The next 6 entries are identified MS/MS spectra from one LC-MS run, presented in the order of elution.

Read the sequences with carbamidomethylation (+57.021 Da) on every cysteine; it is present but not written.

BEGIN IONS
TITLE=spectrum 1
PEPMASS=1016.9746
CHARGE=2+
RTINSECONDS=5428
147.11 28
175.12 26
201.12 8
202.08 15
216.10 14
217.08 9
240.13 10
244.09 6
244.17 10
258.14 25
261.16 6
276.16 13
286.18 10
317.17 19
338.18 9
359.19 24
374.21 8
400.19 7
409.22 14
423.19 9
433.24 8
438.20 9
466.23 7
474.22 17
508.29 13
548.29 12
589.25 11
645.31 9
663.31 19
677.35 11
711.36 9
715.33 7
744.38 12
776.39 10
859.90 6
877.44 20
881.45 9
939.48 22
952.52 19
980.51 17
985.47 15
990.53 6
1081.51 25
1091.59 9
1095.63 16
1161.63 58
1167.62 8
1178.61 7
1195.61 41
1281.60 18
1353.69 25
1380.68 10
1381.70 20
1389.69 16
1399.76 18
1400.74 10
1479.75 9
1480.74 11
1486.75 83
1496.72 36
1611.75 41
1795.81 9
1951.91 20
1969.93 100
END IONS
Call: SNTDEPPNSTITIDCLQK (confidence 0.99)
Intensity explained: 24%; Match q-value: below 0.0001; Measured neutral mass: 2031.935 Da
Fragment ions: 147.11: y1, 548.29: y4, 663.31: y5, 776.39: y6, 877.44: y7, 990.53: y8, 1091.59: y9, 1178.61: y10, 1389.69: y12, 1486.75: y13, 202.08: b2, 258.14: y2-NH3, 645.31: y5-H2O, 400.19: int(PNST), 438.20: int(EPPN)

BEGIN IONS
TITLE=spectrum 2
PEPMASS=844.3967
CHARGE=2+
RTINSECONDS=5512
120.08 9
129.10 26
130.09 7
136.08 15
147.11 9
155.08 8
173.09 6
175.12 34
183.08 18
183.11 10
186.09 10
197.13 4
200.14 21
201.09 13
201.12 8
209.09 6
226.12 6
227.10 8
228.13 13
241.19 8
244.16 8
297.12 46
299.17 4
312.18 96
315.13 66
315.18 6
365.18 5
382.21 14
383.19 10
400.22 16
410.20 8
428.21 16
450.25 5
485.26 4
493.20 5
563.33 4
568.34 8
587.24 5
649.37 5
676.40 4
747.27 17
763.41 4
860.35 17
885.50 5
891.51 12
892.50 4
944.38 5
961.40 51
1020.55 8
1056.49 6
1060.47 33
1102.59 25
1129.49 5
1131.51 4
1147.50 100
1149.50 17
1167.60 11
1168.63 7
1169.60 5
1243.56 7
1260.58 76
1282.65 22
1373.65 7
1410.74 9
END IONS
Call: EANILSVTLCCDHR (confidence 0.99)
Intensity explained: 68%; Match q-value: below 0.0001; Measured neutral mass: 1686.779 Da
Fragment ions: 175.12: y1, 312.18: y2, 587.24: y4, 747.27: y5, 860.35: y6, 961.40: y7, 1060.47: y8, 1147.50: y9, 1260.58: y10, 1373.65: y11, 201.09: b2, 315.13: b3, 428.21: b4, 944.38: y7-NH3, 1129.49: y9-H2O, 183.08: b2-H2O, 297.12: b3-H2O, 410.20: b4-H2O, 173.09: a2, 400.22: a4, 183.11: int(LS-H2O), 186.09: int(AN), 200.14: int(NI-CO), 201.12: int(LS), 228.13: int(NI), 299.17: int(ANI)

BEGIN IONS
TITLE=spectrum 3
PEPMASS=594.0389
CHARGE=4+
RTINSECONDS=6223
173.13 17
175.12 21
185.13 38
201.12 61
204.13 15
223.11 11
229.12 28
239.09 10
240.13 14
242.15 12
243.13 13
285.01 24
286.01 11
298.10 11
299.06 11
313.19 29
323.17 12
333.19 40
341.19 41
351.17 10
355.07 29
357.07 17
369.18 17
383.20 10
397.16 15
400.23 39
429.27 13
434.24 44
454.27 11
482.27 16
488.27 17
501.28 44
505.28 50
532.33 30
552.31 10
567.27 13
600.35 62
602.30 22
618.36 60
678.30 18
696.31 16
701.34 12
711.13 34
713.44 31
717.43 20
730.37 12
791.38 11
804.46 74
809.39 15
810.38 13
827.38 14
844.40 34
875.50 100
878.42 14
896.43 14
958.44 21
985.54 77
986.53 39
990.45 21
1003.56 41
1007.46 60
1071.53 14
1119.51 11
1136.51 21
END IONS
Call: VEVCHLGLESLEYNQNFHGK (confidence 0.90)
Intensity explained: 22%; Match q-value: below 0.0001; Measured neutral mass: 2372.126 Da
Fragment ions: 204.13: y2, 341.19: y3, 488.27: y4, 602.30: y5, 730.37: y6, 844.40: y7, 1007.46: y8, 1136.51: y9, 229.12: b2, 827.38: y7-NH3, 990.45: y8-NH3, 809.39: y14-H2O++, 201.12: a2, 397.16: int(VCH)

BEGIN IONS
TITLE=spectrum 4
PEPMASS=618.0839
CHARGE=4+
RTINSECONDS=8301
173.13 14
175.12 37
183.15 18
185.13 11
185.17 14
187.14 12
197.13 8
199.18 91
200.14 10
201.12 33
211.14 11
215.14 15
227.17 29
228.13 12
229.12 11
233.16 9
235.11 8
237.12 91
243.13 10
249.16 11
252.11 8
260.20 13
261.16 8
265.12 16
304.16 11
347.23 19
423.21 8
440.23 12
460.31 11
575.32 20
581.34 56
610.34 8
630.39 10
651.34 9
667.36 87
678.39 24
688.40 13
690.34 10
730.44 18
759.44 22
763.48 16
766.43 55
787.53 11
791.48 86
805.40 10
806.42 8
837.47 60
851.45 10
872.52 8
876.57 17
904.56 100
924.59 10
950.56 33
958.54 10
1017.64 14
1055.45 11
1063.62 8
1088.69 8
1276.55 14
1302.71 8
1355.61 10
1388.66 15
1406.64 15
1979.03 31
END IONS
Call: LITYGEEFNHNQVHTLLLSLK (confidence 0.90)
Intensity explained: 15%; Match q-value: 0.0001; Measured neutral mass: 2468.306 Da
Fragment ions: 260.20: y2, 347.23: y3, 460.31: y4, 787.53: y7, 924.59: y8, 1979.03: y17, 227.17: b2, 199.18: a2

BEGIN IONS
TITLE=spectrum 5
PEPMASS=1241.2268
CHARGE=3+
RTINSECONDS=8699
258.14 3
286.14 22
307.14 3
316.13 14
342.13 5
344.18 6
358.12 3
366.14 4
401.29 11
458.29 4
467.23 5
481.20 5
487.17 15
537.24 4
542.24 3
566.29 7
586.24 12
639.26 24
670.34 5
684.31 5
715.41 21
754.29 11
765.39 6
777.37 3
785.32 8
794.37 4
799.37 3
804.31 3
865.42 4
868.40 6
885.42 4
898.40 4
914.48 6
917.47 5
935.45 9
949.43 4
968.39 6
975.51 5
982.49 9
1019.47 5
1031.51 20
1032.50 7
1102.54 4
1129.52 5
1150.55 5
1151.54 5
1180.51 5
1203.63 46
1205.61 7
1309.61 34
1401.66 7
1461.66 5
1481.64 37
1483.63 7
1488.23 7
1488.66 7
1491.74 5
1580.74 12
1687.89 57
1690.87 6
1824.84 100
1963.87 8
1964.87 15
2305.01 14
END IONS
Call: GDIM(+15.99)PAM(+15.99)PDESLKPGNPDPFVGDYDNSDQADILR (confidence 0.90)
Intensity explained: 46%; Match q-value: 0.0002; Measured neutral mass: 3720.659 Da
Fragment ions: 401.29: y3, 715.41: y6, 917.47: y8, 1031.51: y9, 1309.61: y11, 1481.64: y13, 1580.74: y14, 1824.84: y16, 2305.01: y21, 286.14: b3, 949.43: b18++, 1129.52: y10-NH3, 684.31: b7-CH4SO, 777.37: b15-H2O++, 258.14: a3, 316.13: int(M(+15.99)PA), 342.13: int(PDE), 481.20: int(PGNPD), 670.34: int(PDESLK)

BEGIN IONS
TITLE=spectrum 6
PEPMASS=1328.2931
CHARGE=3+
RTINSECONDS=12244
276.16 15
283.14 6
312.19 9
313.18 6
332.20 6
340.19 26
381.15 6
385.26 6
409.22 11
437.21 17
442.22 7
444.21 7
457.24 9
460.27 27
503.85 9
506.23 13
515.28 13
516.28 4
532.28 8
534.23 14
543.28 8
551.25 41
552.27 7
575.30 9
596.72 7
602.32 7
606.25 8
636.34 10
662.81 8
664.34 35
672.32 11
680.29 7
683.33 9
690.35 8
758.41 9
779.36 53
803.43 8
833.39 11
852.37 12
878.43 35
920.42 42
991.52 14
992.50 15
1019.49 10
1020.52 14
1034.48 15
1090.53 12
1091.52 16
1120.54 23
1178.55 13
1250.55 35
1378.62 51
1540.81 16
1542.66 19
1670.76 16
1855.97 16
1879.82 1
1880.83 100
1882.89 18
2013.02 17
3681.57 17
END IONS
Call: LFAGATELTDYSNVATTVFTPLEYGACGLSEEDAIEK (confidence 0.90)
Intensity explained: 38%; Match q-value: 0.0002; Measured neutral mass: 3981.857 Da
Fragment ions: 276.16: y2, 460.27: y4, 575.30: y5, 833.39: y7, 920.42: y8, 1090.53: y10, 1250.55: y11, 1378.62: y13, 1880.83: y17, 332.20: b3, 690.35: b7, 803.43: b8, 1019.49: b10, 543.28: b6-H2O, 312.19: int(TPL), 340.19: int(PLE)

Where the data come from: The sample was obtained from Schistosoma mansoni. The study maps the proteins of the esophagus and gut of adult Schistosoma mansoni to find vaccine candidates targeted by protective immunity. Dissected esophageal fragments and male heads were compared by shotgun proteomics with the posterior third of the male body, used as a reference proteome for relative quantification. The sample: material: male head; time: adult, 45 days after mouse infection; sex: male. The enzyme used for digestion was trypsin.